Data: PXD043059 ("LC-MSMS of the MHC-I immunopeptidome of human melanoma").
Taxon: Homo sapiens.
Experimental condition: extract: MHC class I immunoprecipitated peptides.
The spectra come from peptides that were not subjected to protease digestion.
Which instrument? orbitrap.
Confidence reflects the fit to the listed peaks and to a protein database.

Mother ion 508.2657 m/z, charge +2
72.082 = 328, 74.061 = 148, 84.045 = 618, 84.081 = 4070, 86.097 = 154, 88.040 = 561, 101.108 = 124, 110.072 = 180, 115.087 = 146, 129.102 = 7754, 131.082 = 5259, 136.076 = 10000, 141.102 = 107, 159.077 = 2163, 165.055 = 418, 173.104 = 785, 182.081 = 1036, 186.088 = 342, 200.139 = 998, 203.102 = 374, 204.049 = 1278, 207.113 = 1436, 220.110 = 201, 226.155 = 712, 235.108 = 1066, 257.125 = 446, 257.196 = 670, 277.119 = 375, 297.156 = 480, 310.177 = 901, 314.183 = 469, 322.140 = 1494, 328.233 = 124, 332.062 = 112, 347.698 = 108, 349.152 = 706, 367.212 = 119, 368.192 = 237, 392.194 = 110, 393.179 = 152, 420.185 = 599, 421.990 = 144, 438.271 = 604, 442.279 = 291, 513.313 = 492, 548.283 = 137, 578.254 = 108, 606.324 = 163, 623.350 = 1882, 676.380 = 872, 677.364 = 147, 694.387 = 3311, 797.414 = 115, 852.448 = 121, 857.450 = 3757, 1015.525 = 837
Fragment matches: [(182.081, "y1"), (310.177, "y2"), (438.271, "y3"), (623.350, "y5"), (694.387, "y6"), (347.698, "y6^2"), (857.450, "y7"), (159.077, "b2"), (322.140, "b3"), (393.179, "b4"), (578.254, "b6"), (606.324, "y5-NH3"), (677.364, "y6-NH3"), (131.082, "a2"), (1015.525, "p"), (186.088, "int. AN"), (200.139, "int. AK"), (207.113, "int. AY-CO"), (235.108, "int. AY"), (257.125, "int. ANA"), (257.196, "int. KK"), (314.183, "int. NAK"), (328.233, "int. AKK"), (349.152, "int. YAN"), (420.185, "int. AYAN"), (442.279, "int. NAKK"), (84.081, "imm. K-NH3"), (101.108, "imm. K"), (136.076, "imm. Y")]
Sequences that fit:
1. SAYANAKKY, 0.99
Molecular formula: C46H70N12O14 | Precursor mass error: +3.3 ppm | Bond coverage: 6 of 8 | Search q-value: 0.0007 | Residues whose order the peaks leave open: S1-A2, N5-A6